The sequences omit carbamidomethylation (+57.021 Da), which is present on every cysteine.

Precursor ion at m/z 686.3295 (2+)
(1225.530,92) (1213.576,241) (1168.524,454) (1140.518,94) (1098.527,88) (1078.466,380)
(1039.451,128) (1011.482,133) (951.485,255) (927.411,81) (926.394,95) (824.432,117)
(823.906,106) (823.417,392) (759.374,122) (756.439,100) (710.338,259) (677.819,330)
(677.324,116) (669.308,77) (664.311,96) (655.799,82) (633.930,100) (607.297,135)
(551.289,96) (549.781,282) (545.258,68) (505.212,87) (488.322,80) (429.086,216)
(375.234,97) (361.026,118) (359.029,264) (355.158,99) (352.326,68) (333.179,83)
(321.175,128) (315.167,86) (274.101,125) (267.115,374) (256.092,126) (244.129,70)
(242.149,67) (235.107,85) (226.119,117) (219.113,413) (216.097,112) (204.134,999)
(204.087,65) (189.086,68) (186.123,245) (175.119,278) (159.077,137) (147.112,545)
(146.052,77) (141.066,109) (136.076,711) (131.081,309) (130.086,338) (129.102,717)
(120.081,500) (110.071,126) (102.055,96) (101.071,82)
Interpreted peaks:
* 147.112 = y1
* 204.134 = y2
* 355.158 = y3
* 710.338 = y6
* 823.417 = y7
* 951.485 = y8
* 549.781 = y9++
* 1213.576 = y10
* 607.297 = y10++
* 159.077 = b2
* 274.101 = b3
* 1168.524 = b10
* 1225.530 = b11
* 129.102 = y1-H2O
* 130.086 = y1-NH3
* 186.123 = y2-H2O
* 141.066 = b2-H2O
* 256.092 = b3-H2O
* 131.081 = a2
* 677.324 = parent-H2O++
* 677.819 = parent-NH3++
* 242.149 = int(QL)
* 101.071 = immonium Q
* 120.081 = immonium F
Matches:
- GTDFQLNQLEGK, carrying a sodium ion in place of a proton (+21.982 Da) at an undetermined site (fairly confident)
Observed mass: 1370.644 Da

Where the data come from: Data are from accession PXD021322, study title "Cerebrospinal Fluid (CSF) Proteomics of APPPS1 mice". The sample was obtained from Mus musculus. The sample: material: cerebrospinal fluid; time: adult. Protein digestion was performed with trypsin. Which instrument and fragmentation? Q Exactive and HCD.